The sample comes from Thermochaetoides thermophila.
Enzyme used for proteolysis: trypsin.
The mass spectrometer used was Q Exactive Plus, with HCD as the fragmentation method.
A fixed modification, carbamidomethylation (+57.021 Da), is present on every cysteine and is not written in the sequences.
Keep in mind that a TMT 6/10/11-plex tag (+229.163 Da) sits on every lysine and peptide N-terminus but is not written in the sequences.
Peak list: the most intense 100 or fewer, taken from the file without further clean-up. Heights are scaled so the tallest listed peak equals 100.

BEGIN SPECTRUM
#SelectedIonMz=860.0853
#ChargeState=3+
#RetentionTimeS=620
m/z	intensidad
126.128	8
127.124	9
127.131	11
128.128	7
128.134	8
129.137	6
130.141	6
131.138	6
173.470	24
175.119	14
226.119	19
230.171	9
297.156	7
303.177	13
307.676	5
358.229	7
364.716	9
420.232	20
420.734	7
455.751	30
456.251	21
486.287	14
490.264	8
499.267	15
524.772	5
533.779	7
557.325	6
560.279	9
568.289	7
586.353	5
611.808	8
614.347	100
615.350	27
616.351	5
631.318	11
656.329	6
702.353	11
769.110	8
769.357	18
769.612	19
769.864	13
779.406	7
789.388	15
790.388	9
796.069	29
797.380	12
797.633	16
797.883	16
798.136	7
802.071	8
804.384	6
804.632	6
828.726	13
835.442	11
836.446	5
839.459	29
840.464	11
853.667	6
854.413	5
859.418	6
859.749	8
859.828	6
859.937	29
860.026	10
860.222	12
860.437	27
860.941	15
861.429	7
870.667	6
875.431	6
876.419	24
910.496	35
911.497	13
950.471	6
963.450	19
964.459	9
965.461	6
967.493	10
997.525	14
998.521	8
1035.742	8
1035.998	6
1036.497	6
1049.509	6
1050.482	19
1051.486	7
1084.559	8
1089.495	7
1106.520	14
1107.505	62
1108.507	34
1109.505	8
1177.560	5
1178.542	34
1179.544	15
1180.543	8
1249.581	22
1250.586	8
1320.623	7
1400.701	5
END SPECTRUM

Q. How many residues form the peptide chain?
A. It contains 24 residues.

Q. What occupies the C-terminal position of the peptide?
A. Arginine, i.e. R.

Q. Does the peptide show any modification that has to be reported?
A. Yes. Mods: deamidation on Q22.

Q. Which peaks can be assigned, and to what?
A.
614.35 → b3
1107.51 → y11
910.50 → b6
1108.51 → y11 iso1
1178.54 → y12
839.46 → b5
615.35 → b3 iso1
876.42 → y8
1249.58 → y13
1050.48 → y10
226.12 → int QP
963.45 → y9
789.39 → y7
1179.54 → y12 iso1
486.29 → b2
997.53 → b7
175.12 → y1
911.50 → b6 iso1
303.18 → y2
127.13 → reporter ion
702.35 → y6
631.32 → y5
840.46 → b5 iso1
127.12 → reporter ion
790.39 → y7 iso1
560.28 → y4
964.46 → y9 iso1
230.17 → whole tag
126.13 → reporter ion
998.52 → b7 iso1
1250.59 → y13 iso1
1084.56 → b8
1109.51 → y11 iso2
1180.54 → y12 iso2
128.13 → reporter ion
358.23 → b1
1051.49 → y10 iso1
1320.62 → y14
1089.50 → y11-18
297.16 → int PQA
128.13 → reporter ion
130.14 → reporter ion
131.14 → reporter ion
129.14 → reporter ion
965.46 → y9 iso2
854.41 → precursor-17^3
1400.70 → b12
616.35 → b3 iso2
586.35 → a3

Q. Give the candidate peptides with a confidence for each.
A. QQQPQASSSSAAAGSSSSAAQQ[+0.9840]QR
ID confidence: fairly high, 90%
Not ruled out: QQQPQASSSSAAAGSSSSAAQQQ[+0.9840]R (very low, 5%)
Too few site-determining ions to place the modification firmly.

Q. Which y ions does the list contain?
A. y1, y2, y4, y5, y6, y7, y8, y9, y10, y11, y12, y13 and y14.

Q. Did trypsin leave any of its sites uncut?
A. Zero.